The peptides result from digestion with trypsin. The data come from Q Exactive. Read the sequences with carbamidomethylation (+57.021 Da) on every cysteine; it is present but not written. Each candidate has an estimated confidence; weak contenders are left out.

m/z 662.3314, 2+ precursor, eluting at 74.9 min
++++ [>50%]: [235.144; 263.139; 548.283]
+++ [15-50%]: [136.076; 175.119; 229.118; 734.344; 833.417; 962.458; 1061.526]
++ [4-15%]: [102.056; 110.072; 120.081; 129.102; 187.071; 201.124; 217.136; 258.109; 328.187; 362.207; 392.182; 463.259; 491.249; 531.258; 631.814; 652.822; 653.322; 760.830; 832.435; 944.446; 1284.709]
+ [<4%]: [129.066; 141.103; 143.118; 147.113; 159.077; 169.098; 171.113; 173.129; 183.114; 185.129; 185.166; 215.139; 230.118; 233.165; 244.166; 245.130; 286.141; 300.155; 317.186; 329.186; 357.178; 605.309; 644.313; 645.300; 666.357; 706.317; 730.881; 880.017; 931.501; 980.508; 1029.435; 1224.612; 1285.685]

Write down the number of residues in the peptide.
Length: 11 residues.

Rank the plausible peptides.
VYVEVADPFER
Probability correct: 0.99

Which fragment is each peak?
mz,ion
548.283,y4
263.139,b2
235.144,a2
136.076,imm(Y)
962.458,y8
1061.526,y9
833.417,y7
734.344,y6
229.118,internal-VE
175.119,y1
362.207,b3
201.124,internal-VE-28
491.249,b4
328.187,internal-VEV
120.081,imm(F)
392.182,internal-YVE
187.071,internal-AD
944.446,y8-18
653.322,precursor-18^2+
102.056,imm(E)
300.155,internal-EVA
159.077,internal-AD-28
645.300,y5-18
245.130,b2-18
171.113,internal-VA
143.118,internal-VA-28
286.141,internal-VAD

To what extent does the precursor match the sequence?
Taking 662.3326 as the calculated m/z, the error equals -1.8 ppm.

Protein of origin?
Succinate--CoA ligase [ADP-forming] subunit beta (sucC_2, A0A9W6GXD5, Methylocystis echinoides), residues 96 to 106; the same sequence is also encoded elsewhere (other genes: 1).

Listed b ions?
b2, b3 and b4.

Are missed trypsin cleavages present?
No site was missed.